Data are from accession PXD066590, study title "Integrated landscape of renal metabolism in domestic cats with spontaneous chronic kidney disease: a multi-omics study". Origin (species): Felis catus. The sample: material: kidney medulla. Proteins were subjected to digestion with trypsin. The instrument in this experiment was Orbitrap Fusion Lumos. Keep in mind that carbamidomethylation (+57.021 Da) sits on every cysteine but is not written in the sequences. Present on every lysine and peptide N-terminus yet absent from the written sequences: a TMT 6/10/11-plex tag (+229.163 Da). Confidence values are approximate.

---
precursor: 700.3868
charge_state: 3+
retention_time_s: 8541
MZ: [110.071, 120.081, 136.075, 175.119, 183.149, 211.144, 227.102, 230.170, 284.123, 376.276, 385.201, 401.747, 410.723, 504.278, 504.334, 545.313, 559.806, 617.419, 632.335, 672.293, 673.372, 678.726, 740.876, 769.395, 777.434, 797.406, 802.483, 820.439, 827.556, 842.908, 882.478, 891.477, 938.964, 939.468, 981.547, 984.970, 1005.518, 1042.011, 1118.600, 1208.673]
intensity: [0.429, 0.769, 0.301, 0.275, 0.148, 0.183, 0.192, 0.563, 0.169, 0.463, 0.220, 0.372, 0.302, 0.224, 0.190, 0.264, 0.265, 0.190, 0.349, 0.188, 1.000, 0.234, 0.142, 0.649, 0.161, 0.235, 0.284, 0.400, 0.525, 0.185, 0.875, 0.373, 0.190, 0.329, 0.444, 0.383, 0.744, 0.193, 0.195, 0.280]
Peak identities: y1 +R at 175.119, y4 +TVE at 504.278, y5 +Q at 632.335, y6 +H at 769.395, y6++ at 385.201, y7 +L at 882.478, y8 +V at 981.547, y10 +NL at 1208.673, b3 +SID at 545.313, b4 +Q at 673.372, b5 +F at 820.439, b6 +A at 891.477, b7 +N at 1005.518, b8 +L at 1118.600, H immonium at 110.071, F immonium at 120.081, cleaved tag at 230.170
Possible identities:
1. SIDQFANLVLHQTVER (prob. 99%)
PTMs: only the fixed ones
Precursor error: +0.6 ppm
Share of listed intensity explained: 58%
Bond coverage: 11 of 15
From protein: U6 snRNA-associated Sm-like protein LSm1 (LSM1, A0ABI7YG74)
Taxon: Felis catus
Precursor neutral mass: 2098.139 Da